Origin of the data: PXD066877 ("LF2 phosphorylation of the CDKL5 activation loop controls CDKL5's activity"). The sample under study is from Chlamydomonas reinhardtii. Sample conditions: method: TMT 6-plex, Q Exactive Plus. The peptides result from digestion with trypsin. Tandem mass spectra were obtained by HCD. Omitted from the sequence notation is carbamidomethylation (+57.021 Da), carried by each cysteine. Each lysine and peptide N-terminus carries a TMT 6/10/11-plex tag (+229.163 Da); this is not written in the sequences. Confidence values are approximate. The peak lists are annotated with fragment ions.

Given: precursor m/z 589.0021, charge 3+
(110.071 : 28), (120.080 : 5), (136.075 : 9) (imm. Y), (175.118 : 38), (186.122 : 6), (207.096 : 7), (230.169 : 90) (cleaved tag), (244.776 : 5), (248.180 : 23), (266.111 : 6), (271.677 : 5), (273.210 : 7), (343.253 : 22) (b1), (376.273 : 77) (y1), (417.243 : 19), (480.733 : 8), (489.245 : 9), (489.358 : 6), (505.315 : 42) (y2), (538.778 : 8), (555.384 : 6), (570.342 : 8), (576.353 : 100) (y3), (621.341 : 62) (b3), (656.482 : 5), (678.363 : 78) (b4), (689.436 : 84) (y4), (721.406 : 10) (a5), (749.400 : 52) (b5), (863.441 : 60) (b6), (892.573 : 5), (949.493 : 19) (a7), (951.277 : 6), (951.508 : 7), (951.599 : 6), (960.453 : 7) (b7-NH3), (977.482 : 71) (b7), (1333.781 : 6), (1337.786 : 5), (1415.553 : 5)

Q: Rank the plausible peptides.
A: LYDGANNVIAEK
Estimated confidence: secure, 99%

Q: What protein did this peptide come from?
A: Mastigoneme-like protein (Q8LRM7), residues 363 to 374 (not unique: other genes encoding it, 1).

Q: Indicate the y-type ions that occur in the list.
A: y1, y2, y3 and y4.

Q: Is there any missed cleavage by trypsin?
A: There are none.

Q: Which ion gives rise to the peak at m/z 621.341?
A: What appears at m/z 621.341 is b3, namely the first 3 residues (LYD), charge 1+.